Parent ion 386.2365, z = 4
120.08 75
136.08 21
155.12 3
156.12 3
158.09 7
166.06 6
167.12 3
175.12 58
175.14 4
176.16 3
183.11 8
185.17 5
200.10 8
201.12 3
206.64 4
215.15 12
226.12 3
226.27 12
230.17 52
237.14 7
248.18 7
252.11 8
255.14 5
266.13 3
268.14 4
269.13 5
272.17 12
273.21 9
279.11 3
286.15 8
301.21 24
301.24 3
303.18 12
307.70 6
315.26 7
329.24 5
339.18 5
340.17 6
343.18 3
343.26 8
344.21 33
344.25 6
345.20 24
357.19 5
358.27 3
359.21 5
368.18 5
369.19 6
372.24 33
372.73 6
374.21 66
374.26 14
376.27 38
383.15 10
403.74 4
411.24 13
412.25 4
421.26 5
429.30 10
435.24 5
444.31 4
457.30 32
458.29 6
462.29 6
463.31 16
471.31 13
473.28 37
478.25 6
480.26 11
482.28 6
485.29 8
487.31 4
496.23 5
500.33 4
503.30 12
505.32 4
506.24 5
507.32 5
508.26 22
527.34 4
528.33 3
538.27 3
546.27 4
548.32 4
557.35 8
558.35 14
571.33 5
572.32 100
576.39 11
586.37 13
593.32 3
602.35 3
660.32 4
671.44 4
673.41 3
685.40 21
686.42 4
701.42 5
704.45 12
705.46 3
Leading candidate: (tmt)-AAVMVHQLSK(tmt) (prob. 0.99)
Matched intensity: 23% | Bonds covered: 9 of 9 | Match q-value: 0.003 | From protein: Catenin beta-1 (CTNNB1, P35222) | Residues whose order the peaks leave open: none
What each peak is: tag ion = 230.17 | a1 = 273.21 | b1 = 301.21 | y4-NH3++ = 344.21 | a2 = 344.25 | b2 = 372.24 | y1 = 376.27 | y5-H2O++ = 412.25 | y5++ = 421.26 | y2 = 463.31 | b3 = 471.31 | y3 = 576.39 | b4 = 602.35 | b5 = 701.42 | y4 = 704.45

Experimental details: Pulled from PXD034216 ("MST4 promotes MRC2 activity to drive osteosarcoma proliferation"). The sample was sourced from Homo sapiens. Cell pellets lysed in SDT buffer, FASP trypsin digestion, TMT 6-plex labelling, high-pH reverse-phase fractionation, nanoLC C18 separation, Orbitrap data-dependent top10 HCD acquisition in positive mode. Experimental condition: strain: SaOS-2; material: osteosarcoma cells; tmt mix: MST4 overexpression and empty vector control, three replicates each. Cleavage enzyme: trypsin. Instrument used: Orbitrap Fusion. Fragmentation used: HCD.